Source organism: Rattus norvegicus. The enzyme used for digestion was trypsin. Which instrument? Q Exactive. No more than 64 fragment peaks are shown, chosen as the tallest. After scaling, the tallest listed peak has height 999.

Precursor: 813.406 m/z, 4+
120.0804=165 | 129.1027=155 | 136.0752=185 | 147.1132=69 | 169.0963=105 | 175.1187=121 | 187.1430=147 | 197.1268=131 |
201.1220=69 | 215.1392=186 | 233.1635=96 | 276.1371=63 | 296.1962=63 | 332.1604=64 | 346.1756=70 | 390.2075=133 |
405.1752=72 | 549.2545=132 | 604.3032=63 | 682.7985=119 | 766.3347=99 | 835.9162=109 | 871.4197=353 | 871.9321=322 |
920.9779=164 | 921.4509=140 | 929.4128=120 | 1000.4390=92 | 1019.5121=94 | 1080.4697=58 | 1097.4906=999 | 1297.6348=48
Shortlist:
#1 M(+15.99)KEIAEAYLGHPVTNAVITVPAYFNDSQR	0.90
Modifications: oxidation on M1; Formula: C145H224N38O45S; Intensity explained: 77%; Bonds covered: 12 of 28; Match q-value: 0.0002; Order not shown by the fragments: M1-K2, I4-N15, T19-V20, F24-D26, S27-Q28
Peak annotations:
120.0804=165 <F immonium> | 129.1027=155 <n/a> | 136.0752=185 <Y immonium> | 147.1132=69 <n/a> | 169.0963=105 <internal PA> | 175.1187=121 <y_1> | 187.1430=147 <internal IT-CO> | 197.1268=131 <internal PV> |
201.1220=69 <internal VT> | 215.1392=186 <internal IT> | 233.1635=96 <n/a> | 276.1371=63 <b_2> | 296.1962=63 <n/a> | 332.1604=64 <internal PAY> | 346.1756=70 <n/a> | 390.2075=133 <y_3> |
405.1752=72 <b_3> | 549.2545=132 <y_9++> | 604.3032=63 <n/a> | 682.7985=119 <n/a> | 766.3347=99 <y_6> | 835.9162=109 <b_15++> | 871.4197=353 <b_16++> | 871.9321=322 <n/a> |
920.9779=164 <b_17++> | 921.4509=140 <n/a> | 929.4128=120 <y_7> | 1000.4390=92 <y_8> | 1019.5121=94 <b_19-NH3++> | 1080.4697=58 <y_9-NH3> | 1097.4906=999 <y_9> | 1297.6348=48 <y_11>